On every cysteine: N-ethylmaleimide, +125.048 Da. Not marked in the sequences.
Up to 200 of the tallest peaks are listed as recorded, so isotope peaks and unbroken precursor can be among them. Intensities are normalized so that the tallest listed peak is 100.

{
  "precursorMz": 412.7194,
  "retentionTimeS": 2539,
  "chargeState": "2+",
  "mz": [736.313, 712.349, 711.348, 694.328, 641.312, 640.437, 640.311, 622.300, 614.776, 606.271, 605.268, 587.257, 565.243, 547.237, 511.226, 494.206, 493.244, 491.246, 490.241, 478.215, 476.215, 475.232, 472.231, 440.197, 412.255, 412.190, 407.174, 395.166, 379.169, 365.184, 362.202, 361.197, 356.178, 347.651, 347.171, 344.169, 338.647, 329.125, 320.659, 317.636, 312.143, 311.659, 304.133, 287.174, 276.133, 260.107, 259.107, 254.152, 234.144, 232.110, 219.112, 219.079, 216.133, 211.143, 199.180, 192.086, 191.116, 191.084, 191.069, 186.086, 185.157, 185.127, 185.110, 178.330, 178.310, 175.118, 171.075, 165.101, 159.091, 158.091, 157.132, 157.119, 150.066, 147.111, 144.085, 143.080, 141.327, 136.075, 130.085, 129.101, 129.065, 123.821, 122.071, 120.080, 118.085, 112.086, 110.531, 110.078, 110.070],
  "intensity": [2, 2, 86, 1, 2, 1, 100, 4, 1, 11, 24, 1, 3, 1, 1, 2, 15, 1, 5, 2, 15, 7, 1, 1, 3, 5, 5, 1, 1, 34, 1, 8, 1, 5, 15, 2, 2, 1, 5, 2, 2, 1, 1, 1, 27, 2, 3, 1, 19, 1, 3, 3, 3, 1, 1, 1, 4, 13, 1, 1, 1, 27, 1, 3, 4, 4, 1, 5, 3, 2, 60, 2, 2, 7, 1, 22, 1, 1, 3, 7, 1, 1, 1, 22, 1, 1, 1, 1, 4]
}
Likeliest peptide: LAFQMSK, 99%
Formula: C37H61N9O10S
Monoisotopic mass: 823.4262 Da
Precursor error: -2.4 ppm
Intensity explained: 76%
Bonds covered: 6 of 6
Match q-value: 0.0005
Order not shown by the fragments: none
Identified fragments: 120.080 is immonium F; 129.101 is y1-H2O; 130.085 is y1-NH3; 147.111 is y1; 157.132 is a2; 185.127 is b2; 191.084 is internal MS-CO; 191.116 is internal AF-CO; 192.086 is internal MS-CO M+1; 216.133 is y2-H2O; 219.079 is internal MS; 219.112 is internal AF; 232.110 is internal QM-CO; 234.144 is y2; 260.107 is internal QM; 276.133 is internal FQ; 312.143 is y5-NH3^2+; 320.659 is y5^2+; 347.171 is y3-H2O; 356.178 is y6^2+; 365.184 is y3; 407.174 is internal FQM; 475.232 is y4-H2O; 476.215 is y4-NH3; 493.244 is y4; 494.206 is internal FQMS; 622.300 is y5-H2O; 640.311 is y5; 641.312 is y5 M+1; 694.328 is y6-NH3; 711.348 is y6; 712.349 is y6 M+1

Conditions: The study's record names Yarrowia lipolytica and Rhodotorula toruloides. Cryomilled cells lysed in SDS, reduced, NEM-alkylated, methanol-chloroform precipitated, UPS2 spiked, LysC/trypsin digested, medium-pH reverse-phase fractionated into 24 fractions; label-free DDA on nLC-1200 with Orbitrap Fusion Lumos, 90-min gradient. Sample details: strain: IFO0880; material: cells; method: label-free data-dependent acquisition, Orbitrap Fusion Lumos. Digest: trypsin. Precursors were fragmented using HCD.